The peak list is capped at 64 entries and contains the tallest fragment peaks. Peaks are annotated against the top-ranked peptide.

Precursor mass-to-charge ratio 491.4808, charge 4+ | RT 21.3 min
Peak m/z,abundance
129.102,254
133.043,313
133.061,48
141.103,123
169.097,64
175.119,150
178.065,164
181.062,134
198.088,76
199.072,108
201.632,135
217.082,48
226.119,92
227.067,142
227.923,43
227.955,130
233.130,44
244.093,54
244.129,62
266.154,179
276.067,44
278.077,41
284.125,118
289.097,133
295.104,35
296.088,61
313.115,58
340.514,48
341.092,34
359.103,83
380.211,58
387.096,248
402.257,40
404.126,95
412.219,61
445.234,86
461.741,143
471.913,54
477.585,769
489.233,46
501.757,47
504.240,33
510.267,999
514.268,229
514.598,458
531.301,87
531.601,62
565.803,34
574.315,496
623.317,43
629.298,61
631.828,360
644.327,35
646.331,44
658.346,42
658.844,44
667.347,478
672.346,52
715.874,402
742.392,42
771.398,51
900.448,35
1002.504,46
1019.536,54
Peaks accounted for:
- y1 +R, 175.119
- y3 +AR, 402.257
- y3++, 201.632
- y4 +E, 531.301
- y4++, 266.154
- y5 +D, 646.331
- y6++ +I, 380.211
- y7++ +Y, 461.741
- y8 +P, 1019.536
- y8++, 510.267
- y8+++, 340.514
- y9++ +K, 574.315
- y10++ +D, 631.828
- y11++ +A, 667.347
- y11+++, 445.234
- y12++ +P, 715.874
- y12+++, 477.585
- y5-NH3, 629.298
- y6-NH3, 742.392
- y8-NH3, 1002.504
- y8-NH3++, 501.757
- y9-NH3++, 565.803
- y10-NH3++, 623.317
- y11-H2O++, 658.346
- b2-H2O, 227.067
- b3-H2O, 387.096
- a2, 217.082
- internal PA-CO, 141.103
- internal PA, 169.097
- internal QP, 226.119
- internal DK, 244.129
- internal DC[+57.0215], 276.067
- internal PAD, 284.125
- internal C[+57.0215]Q, 289.097
- internal DC[+57.0215]Q, 404.126
- internal PADK, 412.219
- internal PYID, 489.233
- immonium C(cam), 133.043
- y11-H2O++ 13C, 658.844
Top candidate: EDC[+57.0215]QPADKPYIDEARR, almost certain
PTMs: carbamidomethylation on C3
Monoisotopic mass: 1961.8901 Da
Mass error: +2.0 ppm
Backbone bonds with an ion: 11 of 15

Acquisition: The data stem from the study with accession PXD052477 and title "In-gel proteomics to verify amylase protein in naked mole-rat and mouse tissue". Species listed for the study: Mus musculus and Heterocephalus glaber. Experimental condition: extract: in-gel tryptic digest. Protein digestion was performed with trypsin. Fragmentation: HCD; instrument: Orbitrap Exploris 480.